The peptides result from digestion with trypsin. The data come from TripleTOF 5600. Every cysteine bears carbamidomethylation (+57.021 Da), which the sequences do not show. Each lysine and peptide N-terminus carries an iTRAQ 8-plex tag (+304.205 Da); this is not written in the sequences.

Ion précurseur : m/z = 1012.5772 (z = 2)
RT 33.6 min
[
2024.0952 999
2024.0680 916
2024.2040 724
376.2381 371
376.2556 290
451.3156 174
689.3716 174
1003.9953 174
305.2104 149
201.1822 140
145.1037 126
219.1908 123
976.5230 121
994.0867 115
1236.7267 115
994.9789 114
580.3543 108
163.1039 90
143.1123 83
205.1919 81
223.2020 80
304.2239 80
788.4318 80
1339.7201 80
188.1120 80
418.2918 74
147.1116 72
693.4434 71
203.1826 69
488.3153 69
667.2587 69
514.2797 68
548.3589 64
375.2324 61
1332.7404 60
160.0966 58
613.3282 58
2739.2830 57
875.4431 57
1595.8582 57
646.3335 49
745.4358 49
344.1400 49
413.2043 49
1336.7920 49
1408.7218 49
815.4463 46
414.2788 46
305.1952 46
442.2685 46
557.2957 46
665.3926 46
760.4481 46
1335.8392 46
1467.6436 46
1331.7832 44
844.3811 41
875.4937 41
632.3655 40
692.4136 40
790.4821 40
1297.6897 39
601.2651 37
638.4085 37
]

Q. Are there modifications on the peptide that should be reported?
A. None to report.

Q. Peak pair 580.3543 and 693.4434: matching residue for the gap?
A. The difference is 113.0891, which corresponds to leucine or isoleucine (L/I), residue mass 113.0841.

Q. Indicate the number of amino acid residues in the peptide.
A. Peptide length = 13 residues.

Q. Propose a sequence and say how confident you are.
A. APTDVSTILELEK 99%

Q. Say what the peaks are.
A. 305.2104 [whole tag] | 376.2556 [b1] | 451.3156 [y1] | 580.3543 [y2] | 689.3716 [b4] | 693.4434 [y3] | 760.4481 [a5] | 788.4318 [b5] | 875.4937 [b6] | 976.5230 [b7] | 1236.7267 [y8] | 1331.7832 [b10] | 1335.8392 [y9]

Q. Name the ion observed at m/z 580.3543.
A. Ion y2 is the peak at m/z 580.3543: the last 2 residues (EK), charge 1+.

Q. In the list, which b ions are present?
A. b1, b4, b5, b6, b7 and b10.